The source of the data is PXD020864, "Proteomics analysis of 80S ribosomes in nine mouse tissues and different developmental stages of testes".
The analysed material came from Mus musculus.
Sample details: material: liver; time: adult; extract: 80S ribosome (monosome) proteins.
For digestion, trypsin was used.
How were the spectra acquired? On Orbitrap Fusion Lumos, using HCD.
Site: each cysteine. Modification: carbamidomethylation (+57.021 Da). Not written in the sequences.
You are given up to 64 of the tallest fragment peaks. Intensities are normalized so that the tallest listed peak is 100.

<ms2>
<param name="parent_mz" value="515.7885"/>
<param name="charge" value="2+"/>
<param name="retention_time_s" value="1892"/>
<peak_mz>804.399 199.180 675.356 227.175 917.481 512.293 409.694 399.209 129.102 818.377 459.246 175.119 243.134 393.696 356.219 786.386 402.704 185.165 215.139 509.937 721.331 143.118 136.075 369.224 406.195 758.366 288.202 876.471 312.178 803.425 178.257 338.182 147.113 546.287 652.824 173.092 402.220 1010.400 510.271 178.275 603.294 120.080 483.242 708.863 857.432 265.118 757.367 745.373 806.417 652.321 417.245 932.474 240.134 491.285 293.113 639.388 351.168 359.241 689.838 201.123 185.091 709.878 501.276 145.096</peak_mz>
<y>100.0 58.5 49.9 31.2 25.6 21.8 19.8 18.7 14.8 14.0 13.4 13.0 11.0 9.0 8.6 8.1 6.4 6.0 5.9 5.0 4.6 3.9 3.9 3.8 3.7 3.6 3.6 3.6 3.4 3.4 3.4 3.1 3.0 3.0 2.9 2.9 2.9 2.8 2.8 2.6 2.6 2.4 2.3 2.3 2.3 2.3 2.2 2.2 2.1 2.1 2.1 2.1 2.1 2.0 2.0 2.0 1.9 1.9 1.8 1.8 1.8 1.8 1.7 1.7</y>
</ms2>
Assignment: ILEYISHR
Assignment confidence: very high, 99%
Could also be: nothing close
Monoisotopic mass: 1029.5607 Da; Bond coverage: 7 of 7; Source protein: Endoribonuclease LACTB2 (Lactb2, Q99KR3); Residues: 210-217; Protein's organism: Mus musculus; Residues the ladder does not order: none
Explained peaks:
804.399 y6
199.180 a2
675.356 y5
227.175 b2
917.481 y7
512.293 y4
399.209 y3
459.246 y7++
175.119 y1
243.134 int LE
393.696 y6-H2O++
356.219 b3
786.386 y6-H2O
402.704 y6++
215.139 int LE-CO
136.075 imm. Y
406.195 int LEY
312.178 y2
338.182 y5++
265.118 int EY-CO
293.113 int EY
201.123 int IS
501.276 b4-H2O